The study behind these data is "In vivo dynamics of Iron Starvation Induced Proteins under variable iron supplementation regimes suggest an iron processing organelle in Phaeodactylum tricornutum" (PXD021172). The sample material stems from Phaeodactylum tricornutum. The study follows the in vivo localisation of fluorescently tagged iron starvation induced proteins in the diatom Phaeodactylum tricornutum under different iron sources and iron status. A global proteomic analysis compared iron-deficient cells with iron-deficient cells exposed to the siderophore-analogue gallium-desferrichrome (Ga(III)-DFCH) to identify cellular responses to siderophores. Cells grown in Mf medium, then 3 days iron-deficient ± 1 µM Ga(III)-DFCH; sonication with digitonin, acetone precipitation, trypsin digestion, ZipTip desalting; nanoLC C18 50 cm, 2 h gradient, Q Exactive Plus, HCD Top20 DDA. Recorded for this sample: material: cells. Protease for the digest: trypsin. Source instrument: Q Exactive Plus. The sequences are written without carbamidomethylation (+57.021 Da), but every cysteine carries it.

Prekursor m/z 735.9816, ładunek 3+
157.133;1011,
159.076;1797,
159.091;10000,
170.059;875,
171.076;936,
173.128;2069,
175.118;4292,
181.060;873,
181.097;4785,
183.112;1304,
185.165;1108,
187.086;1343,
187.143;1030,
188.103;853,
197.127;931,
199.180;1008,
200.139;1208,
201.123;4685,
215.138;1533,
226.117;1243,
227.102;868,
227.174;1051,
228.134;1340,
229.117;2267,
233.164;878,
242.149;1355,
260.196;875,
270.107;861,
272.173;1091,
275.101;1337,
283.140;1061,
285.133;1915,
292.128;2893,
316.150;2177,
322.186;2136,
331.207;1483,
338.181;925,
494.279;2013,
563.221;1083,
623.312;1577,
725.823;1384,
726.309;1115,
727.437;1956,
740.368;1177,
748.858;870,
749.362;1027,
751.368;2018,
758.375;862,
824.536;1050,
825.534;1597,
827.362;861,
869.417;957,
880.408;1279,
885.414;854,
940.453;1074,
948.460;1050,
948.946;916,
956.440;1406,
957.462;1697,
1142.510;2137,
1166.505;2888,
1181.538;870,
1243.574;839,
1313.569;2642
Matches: {"SGWDYFHFGNDEQEYGVR": "high, 99%"}
Mods: none | Formula: C100H128N26O32 | Calculated monoisotopic mass: 2204.9188 Da | Precursor mass error: +1.9 ppm | Intensity explained: 27% | Protein: Uncharacterized protein (PTTT1_LOCUS33572, A0A8J9SAB1) | Position in protein: 99-116 | Order not fixed by the main ion series: S1-F6, G9-D11, E14-Y15, G16-V17
Matched peaks:
159.091,imm W
175.118,y1
331.207,y3
563.221,internal DYFH
623.312,y5
725.823,y12^2+
751.368,y6
880.408,y7
1166.505,y10
1313.569,y11